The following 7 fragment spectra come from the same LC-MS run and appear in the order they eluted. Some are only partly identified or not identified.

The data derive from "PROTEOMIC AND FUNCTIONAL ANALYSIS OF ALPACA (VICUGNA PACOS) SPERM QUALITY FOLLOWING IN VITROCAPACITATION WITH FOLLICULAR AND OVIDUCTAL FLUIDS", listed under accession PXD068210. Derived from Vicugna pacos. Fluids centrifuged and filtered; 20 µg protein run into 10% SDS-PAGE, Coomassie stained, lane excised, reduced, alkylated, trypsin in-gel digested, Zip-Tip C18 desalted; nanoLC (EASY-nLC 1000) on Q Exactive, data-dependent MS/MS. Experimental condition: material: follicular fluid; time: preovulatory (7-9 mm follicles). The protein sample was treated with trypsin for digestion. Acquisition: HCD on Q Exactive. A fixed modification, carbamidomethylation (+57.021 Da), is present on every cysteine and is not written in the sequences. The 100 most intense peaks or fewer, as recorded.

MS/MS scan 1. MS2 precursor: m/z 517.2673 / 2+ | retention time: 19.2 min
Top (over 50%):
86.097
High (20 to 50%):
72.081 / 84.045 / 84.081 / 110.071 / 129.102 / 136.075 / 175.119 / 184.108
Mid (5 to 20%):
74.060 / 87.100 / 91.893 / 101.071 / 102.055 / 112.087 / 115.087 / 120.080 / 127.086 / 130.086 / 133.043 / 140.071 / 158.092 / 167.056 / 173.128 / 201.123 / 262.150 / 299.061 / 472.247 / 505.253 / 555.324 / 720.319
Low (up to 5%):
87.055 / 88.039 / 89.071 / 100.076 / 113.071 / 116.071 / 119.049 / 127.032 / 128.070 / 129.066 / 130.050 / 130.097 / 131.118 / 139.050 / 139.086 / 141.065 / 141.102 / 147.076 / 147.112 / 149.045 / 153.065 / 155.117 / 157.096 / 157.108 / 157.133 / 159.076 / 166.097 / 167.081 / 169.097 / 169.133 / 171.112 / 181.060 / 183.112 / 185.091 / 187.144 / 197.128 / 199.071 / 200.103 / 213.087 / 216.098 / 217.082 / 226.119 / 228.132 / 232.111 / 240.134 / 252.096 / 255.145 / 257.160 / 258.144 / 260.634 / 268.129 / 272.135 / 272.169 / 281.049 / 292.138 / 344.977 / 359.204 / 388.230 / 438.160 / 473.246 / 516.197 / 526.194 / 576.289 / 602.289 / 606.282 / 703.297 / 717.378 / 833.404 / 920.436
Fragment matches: y1+ at 175.119; y2+ at 262.150; y5+ at 606.282; y6+ at 720.319; y7+ at 833.404; y8+ at 920.436; b2+ at 201.123; y1-H2O+ at 157.108; y1-NH3+ at 158.092; y6-NH3+ at 703.297; b2-H2O+ at 183.112; a2+ at 173.128; immonium T at 74.060; immonium Q-NH3 at 84.045; immonium L/I at 86.097; immonium N at 87.055; immonium Q at 101.071; immonium R-NH3 at 112.087; immonium L/I M+1 at 87.100
Leading candidate: LSINTQN[Deamidated]SR, 50%; or LSINTQ[Deamidated]NSR, 35%
Positional isomers that this scan does not fully resolve.
Neutral mass: 1032.520 Da

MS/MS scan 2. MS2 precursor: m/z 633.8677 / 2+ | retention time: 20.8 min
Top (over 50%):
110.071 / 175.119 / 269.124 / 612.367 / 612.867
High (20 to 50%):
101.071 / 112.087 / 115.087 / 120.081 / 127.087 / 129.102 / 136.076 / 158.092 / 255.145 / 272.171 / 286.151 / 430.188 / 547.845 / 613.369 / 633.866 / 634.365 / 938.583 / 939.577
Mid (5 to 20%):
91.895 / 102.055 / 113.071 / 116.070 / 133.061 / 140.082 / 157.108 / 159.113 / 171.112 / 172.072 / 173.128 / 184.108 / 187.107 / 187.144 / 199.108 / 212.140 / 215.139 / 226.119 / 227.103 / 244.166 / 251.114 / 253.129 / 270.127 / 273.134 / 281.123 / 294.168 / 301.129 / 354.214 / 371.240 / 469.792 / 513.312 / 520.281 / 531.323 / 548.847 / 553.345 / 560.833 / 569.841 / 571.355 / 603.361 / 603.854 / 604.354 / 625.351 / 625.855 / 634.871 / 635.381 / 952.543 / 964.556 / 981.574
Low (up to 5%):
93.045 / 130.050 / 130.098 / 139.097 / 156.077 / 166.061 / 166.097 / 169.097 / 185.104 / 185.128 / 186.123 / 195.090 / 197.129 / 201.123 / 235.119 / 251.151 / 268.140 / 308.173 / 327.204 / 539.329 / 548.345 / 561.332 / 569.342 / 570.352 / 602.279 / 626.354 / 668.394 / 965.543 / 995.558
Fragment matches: y1+ at 175.119; y2+ at 272.171; y4+ at 513.312; y8+ at 981.574; y9++ at 569.342; b2+ at 286.151; b8+ at 995.558; y1-H2O+ at 157.108; y1-NH3+ at 158.092; y2-NH3+ at 255.145; y8-NH3+ at 964.556; y9-NH3++ at 560.833; b2-H2O+ at 268.140; b2-NH3+ at 269.124; a1+ at 102.055; parent-NH3++ at 625.351; parent++ at 633.866; immonium Q at 101.071; immonium R-NH3 at 112.087; b2-NH3+ M+1 at 270.127; y9-NH3++ M+1 at 561.332; y9++ M+1 at 569.841; parent-NH3++ M+1 at 625.855; parent-NH3++ M+2 at 626.354; parent++ M+1 at 634.365; parent++ M+2 at 634.871
Leading candidate: ERPTK[Carbamyl]VQLPR, 90%
Intensity explained: 34%
Bonds covered: 5 of 9
Neutral mass: 1265.721 Da
Order not fixed by the main ion series: P3-V6, Q7-L8

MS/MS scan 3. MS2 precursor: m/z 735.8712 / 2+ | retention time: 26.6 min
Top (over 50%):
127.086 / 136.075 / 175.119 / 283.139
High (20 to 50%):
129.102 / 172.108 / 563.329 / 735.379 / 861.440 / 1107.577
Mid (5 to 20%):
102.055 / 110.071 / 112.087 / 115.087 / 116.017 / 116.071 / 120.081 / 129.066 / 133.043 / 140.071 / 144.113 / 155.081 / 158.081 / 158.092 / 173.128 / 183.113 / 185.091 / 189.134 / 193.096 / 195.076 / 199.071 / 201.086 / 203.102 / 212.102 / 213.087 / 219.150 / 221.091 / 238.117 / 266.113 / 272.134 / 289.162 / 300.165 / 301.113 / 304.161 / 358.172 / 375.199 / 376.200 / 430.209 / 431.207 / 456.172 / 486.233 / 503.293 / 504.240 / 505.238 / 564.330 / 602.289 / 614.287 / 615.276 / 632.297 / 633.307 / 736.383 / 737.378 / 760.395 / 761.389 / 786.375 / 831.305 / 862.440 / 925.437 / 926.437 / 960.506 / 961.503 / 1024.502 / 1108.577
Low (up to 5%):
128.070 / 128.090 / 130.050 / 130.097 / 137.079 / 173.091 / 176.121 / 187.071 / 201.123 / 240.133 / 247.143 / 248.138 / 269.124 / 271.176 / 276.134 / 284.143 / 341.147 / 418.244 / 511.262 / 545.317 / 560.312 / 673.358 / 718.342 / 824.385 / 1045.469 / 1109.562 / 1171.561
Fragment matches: y1+ at 175.119; y2+ at 289.162; y4+ at 503.293; y7+ at 824.385; y8+ at 925.437; y9+ at 1024.502; y10+ at 1171.561; b1+ at 172.108; b2+ at 300.165; y1-NH3+ at 158.092; y2-NH3+ at 272.134; y6-CH4SO+ at 673.358; y7-CH4SO+ at 760.395; y8-CH4SO+ at 861.440; y9-CH4SO+ at 960.506; y9-NH3++ at 504.240; y10-CH4SO+ at 1107.577; b2-NH3+ at 283.139; b3-NH3+ at 430.209; a1+ at 144.113; int(QFV) at 375.199; immonium R-NH3 at 112.087; immonium F at 120.081; y1+ M+1 at 176.121; b2-NH3+ M+1 at 284.143; int(QFV) M+1 at 376.200; y8-CH4SO+ M+1 at 862.440; y8+ M+1 at 926.437; y9-CH4SO+ M+1 at 961.503; y10-CH4SO+ M+1 at 1108.577
Leading candidate: [Carbamyl]-KQFVTSSM[Oxidation]TINR, 75%; or K[Carbamyl]QFVTSSM[Oxidation]TINR, 10%
Positional isomers that this scan does not fully resolve.
Neutral mass: 1469.728 Da

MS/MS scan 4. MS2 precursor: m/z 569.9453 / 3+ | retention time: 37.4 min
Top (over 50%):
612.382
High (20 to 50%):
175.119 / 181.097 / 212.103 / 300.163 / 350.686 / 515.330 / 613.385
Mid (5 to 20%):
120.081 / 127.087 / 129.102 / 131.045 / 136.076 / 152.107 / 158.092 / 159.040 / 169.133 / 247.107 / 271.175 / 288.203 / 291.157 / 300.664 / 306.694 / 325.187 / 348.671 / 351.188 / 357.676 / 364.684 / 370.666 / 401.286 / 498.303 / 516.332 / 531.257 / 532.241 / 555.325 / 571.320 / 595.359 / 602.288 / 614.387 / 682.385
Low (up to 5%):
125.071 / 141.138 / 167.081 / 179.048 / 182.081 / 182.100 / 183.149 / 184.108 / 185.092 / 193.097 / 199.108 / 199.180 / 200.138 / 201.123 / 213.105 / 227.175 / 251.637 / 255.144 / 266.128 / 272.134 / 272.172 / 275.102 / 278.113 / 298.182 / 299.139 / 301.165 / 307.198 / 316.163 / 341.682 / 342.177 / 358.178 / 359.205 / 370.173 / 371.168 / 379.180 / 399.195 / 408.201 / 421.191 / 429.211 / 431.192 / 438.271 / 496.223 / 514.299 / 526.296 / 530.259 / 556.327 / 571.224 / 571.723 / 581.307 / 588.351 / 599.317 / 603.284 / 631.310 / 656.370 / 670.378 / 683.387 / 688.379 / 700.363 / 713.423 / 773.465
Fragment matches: no assignments
Leading candidate: none found
Neutral mass: 1706.814 Da

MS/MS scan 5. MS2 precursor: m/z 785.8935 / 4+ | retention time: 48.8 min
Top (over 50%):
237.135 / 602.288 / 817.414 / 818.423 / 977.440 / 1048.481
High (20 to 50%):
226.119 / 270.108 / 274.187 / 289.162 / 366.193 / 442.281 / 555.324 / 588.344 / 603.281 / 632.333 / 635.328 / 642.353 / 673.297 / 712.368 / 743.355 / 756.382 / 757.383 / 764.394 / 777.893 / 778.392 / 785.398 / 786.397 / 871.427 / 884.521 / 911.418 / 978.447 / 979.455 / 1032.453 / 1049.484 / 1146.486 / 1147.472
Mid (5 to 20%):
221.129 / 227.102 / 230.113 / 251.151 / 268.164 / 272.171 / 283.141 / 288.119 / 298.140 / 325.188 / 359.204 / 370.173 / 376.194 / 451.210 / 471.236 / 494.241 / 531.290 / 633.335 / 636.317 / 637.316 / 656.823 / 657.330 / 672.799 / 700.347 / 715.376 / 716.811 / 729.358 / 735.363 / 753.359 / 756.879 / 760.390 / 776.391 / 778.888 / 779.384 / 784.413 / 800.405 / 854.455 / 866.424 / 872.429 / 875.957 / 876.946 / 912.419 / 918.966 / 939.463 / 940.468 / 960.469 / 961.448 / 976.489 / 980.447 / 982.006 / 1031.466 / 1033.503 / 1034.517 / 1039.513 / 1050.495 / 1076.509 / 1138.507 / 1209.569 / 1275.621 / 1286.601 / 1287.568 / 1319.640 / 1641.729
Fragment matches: no assignments
Leading candidate: unassigned
Neutral mass: 3139.545 Da

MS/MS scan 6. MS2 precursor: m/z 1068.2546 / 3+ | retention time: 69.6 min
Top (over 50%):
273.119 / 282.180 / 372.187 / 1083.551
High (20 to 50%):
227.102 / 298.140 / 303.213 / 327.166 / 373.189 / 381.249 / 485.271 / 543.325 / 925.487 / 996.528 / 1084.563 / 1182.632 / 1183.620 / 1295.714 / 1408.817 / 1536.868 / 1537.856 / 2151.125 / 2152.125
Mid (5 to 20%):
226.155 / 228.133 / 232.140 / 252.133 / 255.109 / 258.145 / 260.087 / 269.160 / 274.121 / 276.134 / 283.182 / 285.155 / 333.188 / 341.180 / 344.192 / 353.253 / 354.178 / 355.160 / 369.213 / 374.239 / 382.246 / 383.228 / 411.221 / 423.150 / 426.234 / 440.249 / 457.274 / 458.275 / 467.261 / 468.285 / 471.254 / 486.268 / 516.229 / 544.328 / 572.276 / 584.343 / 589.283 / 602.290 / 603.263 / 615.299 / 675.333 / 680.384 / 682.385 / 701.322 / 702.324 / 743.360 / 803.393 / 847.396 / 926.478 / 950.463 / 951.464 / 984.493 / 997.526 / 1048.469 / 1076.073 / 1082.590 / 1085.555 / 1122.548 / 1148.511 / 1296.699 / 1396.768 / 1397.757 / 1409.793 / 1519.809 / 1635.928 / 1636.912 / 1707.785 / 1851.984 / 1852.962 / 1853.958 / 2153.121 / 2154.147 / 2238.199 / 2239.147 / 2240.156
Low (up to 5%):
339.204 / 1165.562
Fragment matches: y2+ at 232.140; y3+ at 333.188; y5+ at 543.325; y6+ at 680.384; y9+ at 925.487; y10+ at 996.528; y11+ at 1083.551; y12+ at 1182.632; y13+ at 1295.714; y14+ at 1408.817; y15+ at 1536.868; y16+ at 1635.928; y18+ at 1851.984; y21+ at 2151.125; y21++ at 1076.073; y22+ at 2238.199; b3+ at 273.119; b4+ at 372.187; b5+ at 485.271; b6+ at 584.343; y15-NH3+ at 1519.809; b3-H2O+ at 255.109; b4-H2O+ at 354.178; b4-NH3+ at 355.160; b5-H2O+ at 467.261; a4+ at 344.192; a5+ at 457.274; int(QV) at 228.133; int(AVS) at 258.145; int(PIA) at 282.180; int(GQV) at 285.155; int(PITG) at 369.213; int(VPIA) at 381.249; int(PTTSE) at 516.229; int(PTTSEV) at 615.299; b3+ M+1 at 274.121; int(PIA) M+1 at 283.182; b4+ M+1 at 373.189; a5+ M+1 at 458.275; y5+ M+1 at 544.328; y10+ M+1 at 997.526; y11+ M+1 at 1084.563; y21+ M+1 at 2152.125; y21+ M+2 at 2153.121
Leading candidate: SGQVIVPIAVSPTTSEVQLLVSAGSTHPITGR isolated at M+1, 99%
Intensity explained: 58%
Bonds covered: 19 of 31
Neutral mass: 3201.742 Da (M+1 peak)
Order not fixed by the main ion series: S1-Q3, P7-V10, P12-T14, S15-E16, G24-T26, P28-I29, G31-R32

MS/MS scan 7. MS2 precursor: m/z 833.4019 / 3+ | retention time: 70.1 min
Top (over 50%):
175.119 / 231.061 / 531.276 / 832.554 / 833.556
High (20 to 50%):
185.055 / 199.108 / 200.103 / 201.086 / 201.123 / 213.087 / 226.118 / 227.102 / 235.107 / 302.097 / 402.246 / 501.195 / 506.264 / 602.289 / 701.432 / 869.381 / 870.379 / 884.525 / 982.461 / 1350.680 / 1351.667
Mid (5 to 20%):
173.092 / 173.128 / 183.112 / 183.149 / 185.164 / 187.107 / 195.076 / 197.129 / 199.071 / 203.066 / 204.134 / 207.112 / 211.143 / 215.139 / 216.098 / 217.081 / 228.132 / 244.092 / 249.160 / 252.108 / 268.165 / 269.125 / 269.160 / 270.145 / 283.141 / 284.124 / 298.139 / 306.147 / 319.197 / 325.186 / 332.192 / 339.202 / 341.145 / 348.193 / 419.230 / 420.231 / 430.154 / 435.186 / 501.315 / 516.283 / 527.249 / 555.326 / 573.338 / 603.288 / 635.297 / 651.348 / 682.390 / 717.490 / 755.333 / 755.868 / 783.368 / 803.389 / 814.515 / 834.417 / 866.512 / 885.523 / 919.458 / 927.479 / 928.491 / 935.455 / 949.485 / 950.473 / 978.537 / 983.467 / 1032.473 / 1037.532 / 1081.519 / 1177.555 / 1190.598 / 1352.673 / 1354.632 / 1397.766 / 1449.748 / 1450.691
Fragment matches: y3+ at 319.197; y5+ at 531.276; y8+ at 949.485; y12+ at 1350.680; y13+ at 1449.748; b2+ at 231.061; b3+ at 302.097; b4+ at 430.154; b5+ at 501.195; b19++ at 1032.473; y2-NH3+ at 201.123; a2+ at 203.066
Leading candidate: DDAQALYAAEVSSINFRDPDTAK isolated at M+1, 80%
Neutral mass: 2497.184 Da (M+1 peak)